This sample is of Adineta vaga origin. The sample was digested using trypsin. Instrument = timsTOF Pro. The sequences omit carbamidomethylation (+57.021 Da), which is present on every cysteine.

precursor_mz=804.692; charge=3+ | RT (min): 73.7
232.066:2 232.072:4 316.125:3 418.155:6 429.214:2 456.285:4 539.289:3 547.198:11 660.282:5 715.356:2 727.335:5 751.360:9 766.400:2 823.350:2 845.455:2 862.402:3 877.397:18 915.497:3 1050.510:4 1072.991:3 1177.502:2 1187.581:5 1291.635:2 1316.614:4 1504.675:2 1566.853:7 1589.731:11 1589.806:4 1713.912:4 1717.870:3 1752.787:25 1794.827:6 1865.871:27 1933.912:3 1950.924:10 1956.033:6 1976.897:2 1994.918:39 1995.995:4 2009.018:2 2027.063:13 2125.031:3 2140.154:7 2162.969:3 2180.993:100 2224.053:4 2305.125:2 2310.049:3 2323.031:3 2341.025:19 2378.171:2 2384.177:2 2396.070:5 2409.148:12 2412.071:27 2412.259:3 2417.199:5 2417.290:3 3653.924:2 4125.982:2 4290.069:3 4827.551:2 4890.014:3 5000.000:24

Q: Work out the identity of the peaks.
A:
mz,ion
232.072,b2
418.155,b3
429.214,internal WEL
539.289,y5
547.198,b4
660.282,b5
715.356,y13++
751.360,y7
823.350,b6
862.402,y8-H2O
1050.510,y10
1187.581,y11
1316.614,y12
1589.731,y14
1752.787,y15
1865.871,y16
1976.897,y17-H2O
1994.918,y17
2162.969,y18-H2O
2180.993,y18
2323.031,y19-H2O
2341.025,y19
2412.071,precursor

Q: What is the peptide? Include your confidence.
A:
1. ACWELYCLEHGIEPDGTFSK (99%)

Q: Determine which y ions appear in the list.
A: y5, y7, y10, y11, y12, y13, y14, y15, y16, y17, y18 and y19.

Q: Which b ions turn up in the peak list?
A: b2, b3, b4, b5 and b6.

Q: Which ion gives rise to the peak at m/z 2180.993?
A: You are looking at y18 at m/z 2180.993, which corresponds to the last 18 residues (WELYCLEHGIEPDGTFSK), charge 1+.